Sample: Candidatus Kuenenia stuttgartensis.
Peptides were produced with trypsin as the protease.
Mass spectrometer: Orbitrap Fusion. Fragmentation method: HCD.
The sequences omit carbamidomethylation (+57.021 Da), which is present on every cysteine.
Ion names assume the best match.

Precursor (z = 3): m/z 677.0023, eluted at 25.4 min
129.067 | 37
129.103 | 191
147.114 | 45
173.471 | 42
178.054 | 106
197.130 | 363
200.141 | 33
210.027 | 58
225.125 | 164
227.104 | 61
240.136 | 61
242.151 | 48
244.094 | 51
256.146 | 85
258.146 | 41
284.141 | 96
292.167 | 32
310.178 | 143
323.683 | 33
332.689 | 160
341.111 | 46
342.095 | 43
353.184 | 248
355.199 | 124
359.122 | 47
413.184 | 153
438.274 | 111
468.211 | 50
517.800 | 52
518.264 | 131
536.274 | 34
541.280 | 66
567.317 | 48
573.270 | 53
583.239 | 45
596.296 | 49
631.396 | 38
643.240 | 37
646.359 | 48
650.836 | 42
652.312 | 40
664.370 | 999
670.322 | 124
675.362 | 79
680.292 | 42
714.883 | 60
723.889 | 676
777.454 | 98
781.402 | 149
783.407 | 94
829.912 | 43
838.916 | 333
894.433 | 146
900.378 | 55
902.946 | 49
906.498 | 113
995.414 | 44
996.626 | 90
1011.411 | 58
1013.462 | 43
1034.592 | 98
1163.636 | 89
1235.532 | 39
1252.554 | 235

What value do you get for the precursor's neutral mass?
By the relation M = (m/z − 1.00728) × 3, M is 2027.985 Da.

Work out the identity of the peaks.
147.114 = y1+ +K; 310.178 = y2+ +Y; 438.274 = y3+ +K; 567.317 = y4+ +E; 664.370 = y5+ +P; 332.689 = y5++; 777.454 = y6+ +I; 906.498 = y7+ +E; 1034.592 = y8+ +K; 517.800 = y8++; 1163.636 = y9+ +E; 675.362 = y10++ +W; 723.889 = y11++ +P; 781.402 = y12++ +D; 838.916 = y13++ +D; 902.946 = y14++ +Q; 225.125 = b2+ +(-17.03)-QL; 353.184 = b3+ +Q; 468.211 = b4+ +D; 583.239 = b5+ +D; 680.292 = b6+ +P; 995.414 = b8+ +WE; 1252.554 = b10+ +KE; 129.103 = y1-H2O+; 292.167 = y2-H2O+; 646.359 = y5-H2O+; 323.683 = y5-H2O++; 714.883 = y11-H2O++; 829.912 = y13-H2O++; 894.433 = y14-NH3++; 1235.532 = b10-NH3+; 197.130 = a2+; 227.104 = int(PE); 240.136 = int(EK-H2O); 242.151 = int(LQ); 244.094 = int(QD); 256.146 = int(PW-CO); 258.146 = int(EK); 284.141 = int(PW); 355.199 = int(PEK); 359.122 = int(QDD); 413.184 = int(PWE); 518.264 = int(PEKY); 541.280 = int(PWEK); 573.270 = int(WEKE); 670.322 = int(PWEKE); 783.407 = int(PWEKEI)

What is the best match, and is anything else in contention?
(-17.03)-QLQDDPWEKEIPEKYK (99%)

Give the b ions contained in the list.
b2, b3, b4, b5, b6, b8 and b10.

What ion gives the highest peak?
m/z 664.370 = y5+; the last 5 residues (PEKYK), charge 1+.

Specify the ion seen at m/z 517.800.
m/z 517.800 = y8++; the last 8 residues (KEIPEKYK), charge 2+.

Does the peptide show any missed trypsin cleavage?
The count is 2, after K9 and K14.